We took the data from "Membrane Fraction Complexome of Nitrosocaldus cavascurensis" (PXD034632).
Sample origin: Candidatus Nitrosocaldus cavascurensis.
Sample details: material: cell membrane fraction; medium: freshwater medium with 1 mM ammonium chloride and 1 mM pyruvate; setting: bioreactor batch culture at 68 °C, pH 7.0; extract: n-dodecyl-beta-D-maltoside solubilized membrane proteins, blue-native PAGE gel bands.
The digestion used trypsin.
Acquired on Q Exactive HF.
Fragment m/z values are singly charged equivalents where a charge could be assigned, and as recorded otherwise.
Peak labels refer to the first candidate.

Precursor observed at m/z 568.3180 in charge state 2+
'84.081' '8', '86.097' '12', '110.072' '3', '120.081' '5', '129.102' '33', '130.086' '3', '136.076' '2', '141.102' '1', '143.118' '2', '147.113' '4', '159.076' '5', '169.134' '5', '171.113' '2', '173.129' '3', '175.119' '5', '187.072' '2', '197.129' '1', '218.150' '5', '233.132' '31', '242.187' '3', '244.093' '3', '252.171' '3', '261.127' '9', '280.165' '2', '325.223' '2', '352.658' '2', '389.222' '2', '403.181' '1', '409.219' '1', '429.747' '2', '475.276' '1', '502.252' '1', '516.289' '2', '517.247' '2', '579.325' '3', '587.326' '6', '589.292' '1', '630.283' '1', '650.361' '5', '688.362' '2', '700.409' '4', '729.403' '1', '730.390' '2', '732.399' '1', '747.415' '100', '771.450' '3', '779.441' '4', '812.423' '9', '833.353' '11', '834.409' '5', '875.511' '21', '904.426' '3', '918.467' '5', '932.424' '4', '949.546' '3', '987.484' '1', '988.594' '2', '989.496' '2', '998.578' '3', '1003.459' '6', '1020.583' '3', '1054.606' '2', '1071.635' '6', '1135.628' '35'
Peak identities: 84.081 = K-NH3 immonium | 86.097 = L/I immonium | 120.081 = F immonium | 143.118 = int GI-CO | 171.113 = int GI | 175.119 = y1 | 197.129 = b2-CH4SO | 233.132 = a2 | 242.187 = int LK | 261.127 = b2 | 325.223 = b3-CH4SO | 389.222 = b3 | 409.219 = y3 | 429.747 = y8-NH3(2+) | 579.325 = y5 | 650.361 = y6 | 729.403 = y7-H2O | 730.390 = y7-NH3 | 747.415 = y7 | 875.511 = y8 | 988.594 = y9 | 1135.628 = p
Putative peptide: M[Oxidation]LKPAGISFR
Estimated confidence: 99%
Calculated monoisotopic mass: 1134.6220 Da | Precursor mass error: -0.4 ppm | Share of listed intensity explained: 60% | Protein: Protein translocase subunit SecY (secY, A0A2K5AP63) | Location: 1-10 | Neutral mass: 1134.621 Da | Residues the ladder does not order: G6-I7, S8-F9